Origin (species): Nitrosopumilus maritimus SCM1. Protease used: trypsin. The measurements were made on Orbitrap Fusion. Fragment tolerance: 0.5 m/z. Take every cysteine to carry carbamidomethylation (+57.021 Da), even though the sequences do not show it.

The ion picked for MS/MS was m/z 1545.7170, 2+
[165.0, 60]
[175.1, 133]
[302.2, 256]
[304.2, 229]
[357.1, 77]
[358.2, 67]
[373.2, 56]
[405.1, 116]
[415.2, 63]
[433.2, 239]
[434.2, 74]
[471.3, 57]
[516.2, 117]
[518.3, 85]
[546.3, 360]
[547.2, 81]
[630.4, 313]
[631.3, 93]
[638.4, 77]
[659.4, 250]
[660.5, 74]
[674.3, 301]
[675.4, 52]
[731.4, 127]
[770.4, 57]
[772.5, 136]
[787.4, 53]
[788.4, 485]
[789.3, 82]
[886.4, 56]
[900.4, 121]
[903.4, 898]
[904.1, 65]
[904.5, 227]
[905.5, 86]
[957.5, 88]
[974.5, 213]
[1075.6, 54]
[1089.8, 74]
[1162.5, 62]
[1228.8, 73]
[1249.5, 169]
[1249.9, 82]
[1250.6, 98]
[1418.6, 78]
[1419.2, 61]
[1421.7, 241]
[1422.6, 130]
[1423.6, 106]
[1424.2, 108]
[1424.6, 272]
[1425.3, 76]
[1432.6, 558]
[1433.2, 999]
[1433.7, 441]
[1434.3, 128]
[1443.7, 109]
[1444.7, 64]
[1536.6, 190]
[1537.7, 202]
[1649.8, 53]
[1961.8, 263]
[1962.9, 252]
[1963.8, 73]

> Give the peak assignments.
175.1 -> y1 +R, 304.2 -> y2 +E, 516.2 -> y4 +PD, 630.4 -> y6 +GG, 731.4 -> y7 +T, 788.4 -> y8 +G, 974.5 -> y9 +W, 1075.6 -> y10 +T, 1162.5 -> y11 +S, 1249.5 -> y12 +S, 1421.7 -> y14 +GD, 1536.6 -> y15 +D, 1649.8 -> y16 +I, 1961.8 -> y19 +PNT, 1432.6 -> y28^2+, 659.4 -> b6, 772.5 -> b7 +I, 900.4 -> b8 +Q, 957.5 -> b9 +G, 770.4 -> y8-18, 1424.6 -> b14-17, 631.3 -> y6 isotope, 660.5 -> b6 isotope, 789.3 -> y8 isotope, 1422.6 -> y14 isotope, 1962.9 -> y19 isotope

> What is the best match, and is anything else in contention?
IIPGFMIQGGDPNTIDGDSSTWGTGGPDER
Probability correct: 99%

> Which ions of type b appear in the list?
b6, b7, b8 and b9.

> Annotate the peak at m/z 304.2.
The signal at m/z 304.2 corresponds to y2, namely the last 2 residues (ER), charge 1+.

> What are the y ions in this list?
y1, y2, y4, y6, y7, y8, y9, y10, y11, y12, y14, y15, y16, y19 and y28.